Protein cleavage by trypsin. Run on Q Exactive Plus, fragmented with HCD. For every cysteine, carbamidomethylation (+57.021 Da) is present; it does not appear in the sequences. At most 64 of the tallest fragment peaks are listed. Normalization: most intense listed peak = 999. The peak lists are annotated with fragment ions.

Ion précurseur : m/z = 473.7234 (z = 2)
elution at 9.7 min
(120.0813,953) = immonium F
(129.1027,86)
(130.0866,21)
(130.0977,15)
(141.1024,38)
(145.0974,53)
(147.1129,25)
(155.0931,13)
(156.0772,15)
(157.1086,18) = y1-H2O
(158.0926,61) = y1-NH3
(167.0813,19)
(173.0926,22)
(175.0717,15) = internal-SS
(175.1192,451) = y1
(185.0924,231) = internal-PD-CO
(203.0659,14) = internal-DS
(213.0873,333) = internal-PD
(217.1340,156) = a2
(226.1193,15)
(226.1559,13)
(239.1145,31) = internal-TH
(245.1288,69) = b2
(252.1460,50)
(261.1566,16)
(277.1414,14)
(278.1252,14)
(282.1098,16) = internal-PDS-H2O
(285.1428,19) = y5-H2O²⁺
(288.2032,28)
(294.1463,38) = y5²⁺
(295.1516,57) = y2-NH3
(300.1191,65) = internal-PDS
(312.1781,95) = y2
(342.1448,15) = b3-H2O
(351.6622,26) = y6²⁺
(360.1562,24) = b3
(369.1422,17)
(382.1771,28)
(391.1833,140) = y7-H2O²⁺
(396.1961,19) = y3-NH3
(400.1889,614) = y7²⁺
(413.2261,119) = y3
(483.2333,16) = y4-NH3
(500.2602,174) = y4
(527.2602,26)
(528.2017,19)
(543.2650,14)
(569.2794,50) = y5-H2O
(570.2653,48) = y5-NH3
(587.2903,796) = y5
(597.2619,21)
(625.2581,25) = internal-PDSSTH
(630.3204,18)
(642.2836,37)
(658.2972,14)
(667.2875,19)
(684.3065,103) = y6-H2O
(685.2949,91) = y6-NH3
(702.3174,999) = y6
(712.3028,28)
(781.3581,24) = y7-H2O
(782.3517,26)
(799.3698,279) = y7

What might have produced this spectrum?
FPDSSTHR - 99%

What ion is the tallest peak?
m/z 702.3174 represents y6, namely the last 6 residues (DSSTHR), charge 1+.